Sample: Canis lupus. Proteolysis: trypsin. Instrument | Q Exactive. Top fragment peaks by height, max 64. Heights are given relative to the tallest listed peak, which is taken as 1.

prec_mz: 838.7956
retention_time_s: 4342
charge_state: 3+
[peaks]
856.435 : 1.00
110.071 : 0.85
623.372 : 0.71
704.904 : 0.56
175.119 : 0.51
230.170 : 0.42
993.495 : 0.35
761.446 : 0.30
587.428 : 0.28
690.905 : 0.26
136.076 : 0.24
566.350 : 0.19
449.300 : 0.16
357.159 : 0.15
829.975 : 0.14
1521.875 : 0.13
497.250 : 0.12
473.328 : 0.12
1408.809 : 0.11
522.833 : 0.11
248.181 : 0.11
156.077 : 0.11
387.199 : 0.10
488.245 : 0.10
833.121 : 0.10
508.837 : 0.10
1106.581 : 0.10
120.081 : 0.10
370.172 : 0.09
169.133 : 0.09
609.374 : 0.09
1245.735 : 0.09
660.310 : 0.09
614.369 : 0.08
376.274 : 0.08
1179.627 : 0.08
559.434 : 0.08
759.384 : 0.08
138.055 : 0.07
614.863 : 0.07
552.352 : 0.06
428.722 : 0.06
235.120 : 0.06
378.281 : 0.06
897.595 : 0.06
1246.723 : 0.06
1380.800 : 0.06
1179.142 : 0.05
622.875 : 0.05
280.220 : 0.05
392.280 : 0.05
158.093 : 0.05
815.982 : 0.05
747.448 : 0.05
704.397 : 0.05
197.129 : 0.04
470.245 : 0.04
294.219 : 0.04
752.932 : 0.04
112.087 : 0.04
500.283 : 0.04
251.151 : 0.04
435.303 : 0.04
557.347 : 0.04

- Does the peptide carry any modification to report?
  Yes, it bears a TMT 6/10/11-plex tag on the N-terminus, a TMT 6/10/11-plex tag on K1 and carbamidomethylation on C13.

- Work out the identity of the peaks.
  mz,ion
175.119,y1
387.199,y3
500.283,y4
660.310,y5
759.384,y6
856.435,y7
428.722,y7^2
993.495,y8
497.250,y8^2
1106.581,y9
587.428,b1
294.219,b1^2
392.280,b3^2
897.595,b4
449.300,b4^2
522.833,b5^2
566.350,b6^2
1245.735,b7
623.372,b7^2
1408.809,b8
704.904,b8^2
1521.875,b9
761.446,b9^2
829.975,b10^2
158.093,y1-17
370.172,y3-17
488.245,y8-18^2
557.347,b6-18^2
614.369,b7-18^2
614.863,b7-17^2
752.932,b9-17^2
559.434,a1
1380.800,a8
833.121,parent-17^3
169.133,internal-PV-28
197.129,internal-PV
235.120,internal-HP
251.151,internal-IH
357.159,internal-PVC[+57.0215]
470.245,internal-PVC[+57.0215]L
110.071,imm H
112.087,imm R-17
120.081,imm F
136.076,imm Y
230.170,whole tag

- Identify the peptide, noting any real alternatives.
  1) [+229.1629]-K[+229.1629]PVNFSNYIHPVC[+57.0215]LPDR | 0.99

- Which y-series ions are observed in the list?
  y1, y3, y4, y5, y6, y7, y8 and y9.